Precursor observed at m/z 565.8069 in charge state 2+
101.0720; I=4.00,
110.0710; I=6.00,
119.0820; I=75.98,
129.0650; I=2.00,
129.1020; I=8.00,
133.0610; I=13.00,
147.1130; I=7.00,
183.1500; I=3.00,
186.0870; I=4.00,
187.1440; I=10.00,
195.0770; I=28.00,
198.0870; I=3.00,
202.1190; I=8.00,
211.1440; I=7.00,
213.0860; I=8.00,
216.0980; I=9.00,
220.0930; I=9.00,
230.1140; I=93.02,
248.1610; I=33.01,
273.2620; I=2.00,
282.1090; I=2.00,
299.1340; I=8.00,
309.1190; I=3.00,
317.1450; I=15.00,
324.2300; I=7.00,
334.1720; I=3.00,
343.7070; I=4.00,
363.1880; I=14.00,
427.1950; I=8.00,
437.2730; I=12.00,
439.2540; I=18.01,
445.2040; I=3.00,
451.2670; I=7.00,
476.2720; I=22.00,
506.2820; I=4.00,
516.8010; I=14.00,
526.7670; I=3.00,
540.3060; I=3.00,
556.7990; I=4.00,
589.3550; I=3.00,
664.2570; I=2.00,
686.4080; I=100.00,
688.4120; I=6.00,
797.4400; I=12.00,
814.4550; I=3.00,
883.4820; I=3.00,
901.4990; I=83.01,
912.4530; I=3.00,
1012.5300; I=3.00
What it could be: {"TQSQPILN[Deamidated]TK": 0.99}
Chemical formula: C48H83N13O18
Calculated mass: 1129.5979 Da
Mass error: +1.2 ppm
Backbone bonds with an ion: 8 of 9
Source protein: Potassium voltage-gated channel subfamily B member 1 (Kcnb1, Q03717)
Protein's organism: Mus musculus
Observed mass: 1129.599 Da
Order not fixed by the main ion series: T1-Q2
Peak labels: 147.1130 (y1+); 248.1610 (y2+); 363.1880 (y3+); 476.2720 (y4+); 589.3550 (y5+); 686.4080 (y6+); 343.7070 (y6++); 901.4990 (y8+); 230.1140 (b2+); 317.1450 (b3+); 445.2040 (b4+); 129.1020 (y1-H2O+); 797.4400 (y7-NH3+); 883.4820 (y8-H2O+); 1012.5300 (y9-NH3+); 506.2820 (y9-H2O++); 213.0860 (b2-NH3+); 299.1340 (b3-H2O+); 427.1950 (b4-H2O+); 202.1190 (a2+); 556.7990 (parent-H2O++); 183.1500 (int(PI-CO)); 198.0870 (int(QS-H2O)); 211.1440 (int(PI)); 216.0980 (int(QS)); 324.2300 (int(PIL)); 439.2540 (int(PILN[Deamidated])); 540.3060 (int(PILN[Deamidated]T)); 101.0720 (immonium Q)

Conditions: Taxonomy: Mus musculus. Sample details: material: brain. Cleavage enzyme: trypsin. For these measurements the instrument was Q Exactive.